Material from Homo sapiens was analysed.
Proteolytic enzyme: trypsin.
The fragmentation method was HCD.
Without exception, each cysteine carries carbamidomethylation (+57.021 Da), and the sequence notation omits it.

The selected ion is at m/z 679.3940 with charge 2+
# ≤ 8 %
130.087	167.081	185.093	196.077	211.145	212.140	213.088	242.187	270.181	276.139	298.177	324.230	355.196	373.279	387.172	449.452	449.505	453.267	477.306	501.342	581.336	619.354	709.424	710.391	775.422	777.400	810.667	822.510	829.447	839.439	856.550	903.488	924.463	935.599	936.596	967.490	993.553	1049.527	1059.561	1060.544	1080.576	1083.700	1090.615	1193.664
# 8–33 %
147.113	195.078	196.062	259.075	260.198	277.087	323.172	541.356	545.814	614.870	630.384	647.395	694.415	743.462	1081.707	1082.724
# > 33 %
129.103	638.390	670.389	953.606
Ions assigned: 129.10 [y1-H2O]; 130.09 [y1-NH3]; 147.11 [y1]; 211.15 [internal PL]; 213.09 [b2-CH4SO]; 242.19 [y2-H2O]; 259.08 [b2-H2O]; 260.20 [y2]; 276.14 [internal M[+15.9949]K]; 277.09 [b2]; 324.23 [internal PLL]; 373.28 [y3]; 387.17 [b3-H2O]; 477.31 [y8^2]; 501.34 [y4]; 541.36 [y9^2]; 614.87 [y10^2]; 630.38 [y5]; 647.40 [parent-CH4SO^2]; 670.39 [parent-H2O^2]; 694.42 [internal PLLEQL]; 710.39 [b6-H2O]; 743.46 [y6]; 839.44 [b7-H2O]; 856.55 [y7]; 935.60 [y8-H2O]; 936.60 [y8-H2O 13C]; 953.61 [y8]; 967.49 [b8-H2O]; 1080.58 [b9-H2O]; 1081.71 [y9]; 1193.66 [b10-H2O]
Candidate: EM[+15.9949]KPLLEQLLK (confidence 0.99)
Modified residues: oxidation on M2
Calculated monoisotopic mass: 1356.7687 Da
Matched intensity: 73%
Bonds covered: 10 of 10
Protein's organism: Homo sapiens
Measured neutral mass: 1356.773 Da
Residues whose order the peaks leave open: none